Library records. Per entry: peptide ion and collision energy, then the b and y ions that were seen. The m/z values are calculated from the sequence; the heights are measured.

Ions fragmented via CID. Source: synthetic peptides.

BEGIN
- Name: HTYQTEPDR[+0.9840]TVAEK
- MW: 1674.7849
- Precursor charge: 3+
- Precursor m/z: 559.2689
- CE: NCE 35
316.145=20 b5++
347.193=20 y3+
380.667=60 b6++
446.261=20 y4+
458.740=999 y8++
523.262=30 y9++
530.236=70 b4+
547.309=340 y5+
615.773=20 b10++
631.283=50 b5+
665.307=10 b11++
700.826=20 b12++
704.394=10 y6+
760.326=450 b6+
765.347=30 b13++
819.421=10 y7+
916.473=380 y8+
END

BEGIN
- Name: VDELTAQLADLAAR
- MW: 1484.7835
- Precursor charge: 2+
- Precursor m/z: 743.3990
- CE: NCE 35
215.103=30 b2+
246.156=350 y2+
317.193=400 y3+
344.145=130 b3+
429.246=50 y8++
430.277=260 y4+
457.229=180 b4+
464.764=10 y9++
515.288=10 y10++
545.304=779 y5+
558.277=160 b5+
571.830=30 y11++
616.341=999 y6+
629.314=340 b6+
636.351=190 y12++
693.865=60 y13++
729.425=709 y7+
757.373=200 b7+
857.484=679 y8+
870.457=519 b8+
928.521=659 y9+
941.494=430 b9+
1029.569=699 y10+
1056.521=190 b10+
1142.653=120 y11+
1169.605=320 b11+
1240.642=539 b12+
1271.695=10 y12+
1311.679=140 b13+
END

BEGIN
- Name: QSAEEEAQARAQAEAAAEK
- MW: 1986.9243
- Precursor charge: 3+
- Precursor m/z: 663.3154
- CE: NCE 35
347.193=10 y3+
418.230=20 y4+
489.267=40 y5+
522.775=100 y10++
558.294=160 y11++
586.271=20 b11++
618.309=30 y6+
622.323=140 y12++
650.300=10 b12++
657.842=999 y13++
689.346=50 y7+
722.363=240 y14++
786.884=310 y15++
817.405=20 y8+
851.406=90 y16++
886.924=220 y17++
888.442=70 y9+
921.417=40 b18++
930.440=30 y18++
END

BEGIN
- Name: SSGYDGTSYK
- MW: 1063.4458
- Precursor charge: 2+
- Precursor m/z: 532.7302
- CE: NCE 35
175.071=260 b2+
232.093=20 b3+
310.176=30 y2+
395.156=120 b4+
397.208=90 y3+
417.187=30 y7++
445.698=160 y8++
489.214=190 y9++
498.256=20 y4+
510.183=250 b5+
555.277=230 y5+
668.252=20 b7+
670.304=410 y6+
755.284=20 b8+
833.368=180 y7+
890.389=999 y8+
918.348=50 b9+
END

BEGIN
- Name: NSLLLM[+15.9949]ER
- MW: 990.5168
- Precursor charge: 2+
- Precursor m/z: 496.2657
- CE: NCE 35
175.119=40 y1+
202.082=150 b2+
304.162=120 y2+
315.166=589 b3+
339.186=30 y5++
395.728=270 y6++
428.250=420 b4+
439.244=60 y7++
451.197=310 y3+
541.334=120 b5+
564.281=959 y4+
677.365=999 y5+
688.370=70 b6+
790.449=450 y6+
817.412=30 b7+
877.481=10 y7+
END

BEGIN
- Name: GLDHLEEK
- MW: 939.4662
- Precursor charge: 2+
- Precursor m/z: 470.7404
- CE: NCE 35
147.113=60 y1+
171.113=80 b2+
276.155=460 y2+
286.140=40 b3+
328.174=190 y5++
385.688=460 y6++
397.688=30 b7++
405.198=80 y3+
423.199=100 b4+
442.230=70 y7++
518.282=180 y4+
536.283=150 b5+
655.341=240 y5+
665.325=999 b6+
770.368=420 y6+
794.368=310 b7+
END

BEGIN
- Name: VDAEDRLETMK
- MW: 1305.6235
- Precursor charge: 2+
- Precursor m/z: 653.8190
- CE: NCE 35
215.103=20 b2+
278.153=30 y2+
286.140=10 b3+
379.201=100 y3+
389.218=20 y6++
446.731=70 y7++
508.244=20 y4+
511.253=10 y8++
515.246=10 b9++
530.209=40 b5+
546.771=999 y9++
604.285=90 y10++
621.328=30 y5+
686.310=20 b6+
777.429=120 y6+
799.394=30 b7+
892.456=50 y7+
928.437=190 b8+
1021.498=20 y8+
1029.485=100 b9+
1092.535=30 y9+
1160.525=150 b10+
END

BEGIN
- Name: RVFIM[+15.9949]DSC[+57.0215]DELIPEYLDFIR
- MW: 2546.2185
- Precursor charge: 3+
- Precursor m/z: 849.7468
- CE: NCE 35
435.271=20 y3+
526.774=240 y8++
550.298=50 y4+
583.316=40 y9++
635.266=120 b10++
663.365=40 b5+
691.808=549 b11++
748.350=999 b12++
796.876=20 b13++
826.446=70 y6+
942.929=30 b15++
955.488=20 y7+
999.471=50 b16++
1052.541=919 y8+
1056.984=20 b17++
1130.519=20 b18++
1165.625=50 y9+
1187.061=60 b19++
1269.524=20 b10+
1382.608=50 b11+
1495.692=130 b12+
END

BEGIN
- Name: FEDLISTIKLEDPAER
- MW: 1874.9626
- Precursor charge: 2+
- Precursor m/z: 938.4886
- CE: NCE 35
277.118=10 b2+
375.199=10 y3+
392.145=100 b3+
472.251=999 y4+
505.229=30 b4+
587.278=80 y5+
618.313=70 b5+
629.836=30 y11++
686.378=40 y12++
705.345=40 b6+
716.321=90 y6+
742.920=100 y13++
751.393=10 b13++
800.433=60 y14++
806.393=30 b7+
829.405=230 y7+
864.954=20 y15++
919.477=30 b8+
957.500=280 y8+
1047.572=20 b9+
1070.584=90 y9+
1160.656=50 b10+
1171.632=70 y10+
1258.664=250 y11+
1289.699=100 b11+
1371.748=60 y12+
1404.726=779 b12+
1701.858=20 b15+
END

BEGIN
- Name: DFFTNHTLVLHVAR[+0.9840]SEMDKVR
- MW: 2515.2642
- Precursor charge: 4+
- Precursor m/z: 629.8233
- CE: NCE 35
216.788=20 y5+++
263.103=90 b2+
274.187=10 y2+
324.679=50 y5++
364.854=20 y9+++
402.282=30 y3+
410.171=30 b3+
432.716=220 y7++
443.563=40 y11+++
475.582=30 b12+++
481.258=50 y12+++
488.730=10 b8++
499.261=20 b13+++
511.219=30 b4+
514.280=40 y13+++
517.309=50 y4+
538.264=50 b9++
546.777=70 y9++
551.975=30 y14+++
580.634=20 b15+++
585.658=50 y15+++
594.806=50 b10++
596.311=150 y10++
623.648=130 b16+++
625.262=10 b5+
648.350=60 y5+
663.336=150 b11++
664.841=80 y11++
669.358=90 y17+++
703.041=400 y18+++
712.870=80 b12++
721.383=70 y12++
748.388=60 b13++
752.064=999 y19+++
762.321=20 b6+
770.917=40 y13++
777.392=10 y6+
781.391=20 b20+++
801.086=20 y20+++
827.459=40 y14++
864.424=90 y7+
870.447=20 b15++
877.983=20 y15++
934.968=20 b16++
976.452=30 b8+
1058.002=10 b18++
1075.521=40 b9+
1188.605=30 b10+
END

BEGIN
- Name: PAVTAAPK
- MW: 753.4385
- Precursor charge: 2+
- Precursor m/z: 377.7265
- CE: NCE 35
147.113=140 y1+
169.097=639 b2+
244.166=420 y2+
268.166=350 b3+
315.203=150 y3+
369.213=999 b4+
386.240=330 y4+
440.250=90 b5+
487.287=699 y5+
511.287=230 b6+
586.356=939 y6+
608.340=70 b7+
657.393=370 y7+
END

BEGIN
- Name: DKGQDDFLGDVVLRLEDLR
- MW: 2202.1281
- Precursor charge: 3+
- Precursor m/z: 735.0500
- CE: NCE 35
244.129=10 b2+
288.203=320 y2+
544.236=30 b5+
556.843=80 y9++
642.867=20 y11++
659.263=20 b6+
699.409=10 y12++
772.943=50 y13++
830.457=70 y14++
887.970=30 y15++
900.960=60 b16++
919.416=10 b8+
952.000=30 y16++
958.473=999 b17++
980.510=340 y17++
1091.464=30 b10+
END